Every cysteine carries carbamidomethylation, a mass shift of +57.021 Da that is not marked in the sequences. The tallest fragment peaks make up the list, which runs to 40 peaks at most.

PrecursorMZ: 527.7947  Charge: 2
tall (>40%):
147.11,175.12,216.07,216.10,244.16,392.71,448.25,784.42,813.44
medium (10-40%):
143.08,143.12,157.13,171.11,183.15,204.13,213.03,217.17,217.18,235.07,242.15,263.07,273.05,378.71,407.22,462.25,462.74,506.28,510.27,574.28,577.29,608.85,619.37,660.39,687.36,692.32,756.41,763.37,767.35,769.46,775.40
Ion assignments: 175.12: y1 +R | 506.28: y4 +MTV | 619.37: y5 +L | 756.41: y6 +H | 378.71: y6(2+) | 813.44: y7 +G | 407.22: y7(2+) | 242.15: b2 +LQ | 462.25: y8-H2O(2+) | 462.74: y8-NH3(2+)
Call: LQGHLMTVR, near certain
Chemical formula: C45H79N15O12S; Theoretical neutral mass: 1053.5753 Da; Mass error: -0.5 ppm; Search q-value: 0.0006; Organism: Bos taurus; Order not fixed by the main ion series: L1-Q2, M6-V8

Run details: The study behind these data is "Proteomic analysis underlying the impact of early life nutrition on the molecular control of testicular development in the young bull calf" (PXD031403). Sample from Bos taurus. Sample conditions: material: testes parenchyma. Proteins were digested with trypsin. The instrument was Q Exactive, and the fragmentation method was HCD.